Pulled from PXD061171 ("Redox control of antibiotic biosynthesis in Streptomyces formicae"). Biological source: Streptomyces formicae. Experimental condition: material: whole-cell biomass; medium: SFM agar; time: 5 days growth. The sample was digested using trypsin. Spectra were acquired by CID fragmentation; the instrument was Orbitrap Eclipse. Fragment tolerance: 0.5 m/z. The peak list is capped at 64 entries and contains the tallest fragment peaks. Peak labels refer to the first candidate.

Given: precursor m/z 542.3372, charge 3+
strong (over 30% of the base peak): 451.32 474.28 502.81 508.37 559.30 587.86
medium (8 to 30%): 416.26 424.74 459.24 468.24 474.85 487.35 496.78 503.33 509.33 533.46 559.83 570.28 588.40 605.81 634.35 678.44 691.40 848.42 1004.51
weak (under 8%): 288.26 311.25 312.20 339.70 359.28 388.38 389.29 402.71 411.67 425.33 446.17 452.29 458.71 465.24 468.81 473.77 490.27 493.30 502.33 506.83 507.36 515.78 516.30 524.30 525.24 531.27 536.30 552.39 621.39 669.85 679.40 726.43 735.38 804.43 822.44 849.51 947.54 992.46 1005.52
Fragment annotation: 311.25 y3^2+ | 389.29 y5^2+ | 424.74 b5^2+ | 451.32 y1 | 452.29 y1 isotope | 474.28 y7^2+ or b6^2+ | 502.81 b7^2+ | 508.37 y2 | 509.33 y2 isotope | 559.30 b8^2+ | 587.86 b9^2+ | 621.39 y3 | 678.44 y4 | 679.40 y4 isotope | 735.38 b4 | 848.42 b5 | 849.51 b5 isotope | 1004.51 b7 | 1005.52 b7 isotope
Leading candidate: [+304.2071]-MELGLVGLGK[+304.2071], probability 0.99
Molecular formula: C61[13C]14H131N13[15N]4O19S
Theoretical neutral mass: 1623.9879 Da
Mass error: +1.2 ppm
Bonds covered: 6 of 9
Residues whose order the peaks leave open: M1-G4